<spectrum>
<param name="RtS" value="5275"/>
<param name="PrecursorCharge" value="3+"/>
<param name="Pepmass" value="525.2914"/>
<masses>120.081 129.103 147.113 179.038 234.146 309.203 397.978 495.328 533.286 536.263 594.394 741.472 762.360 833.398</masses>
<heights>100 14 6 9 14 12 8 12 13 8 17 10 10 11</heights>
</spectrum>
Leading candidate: KGPLVVFANDEGISK
Posterior probability: 99%
Modifications: none
Chemical formula: C71H116N18O22
Precursor mass error: +0.8 ppm
Bonds covered: 7 of 14
Species: Chlamydomonas reinhardtii
Ion assignments:
  120.081 immonium F
  129.103 y1-H2O
  147.113 y1
  234.146 y2
  495.328 b5
  533.286 y5
  594.394 b6
  741.472 b7
  762.360 y7
  833.398 y8

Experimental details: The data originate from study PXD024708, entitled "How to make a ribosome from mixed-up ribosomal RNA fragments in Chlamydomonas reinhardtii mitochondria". Species of origin: Chlamydomonas reinhardtii. The enzyme used for digestion was trypsin. MS/MS acquired on Q Exactive.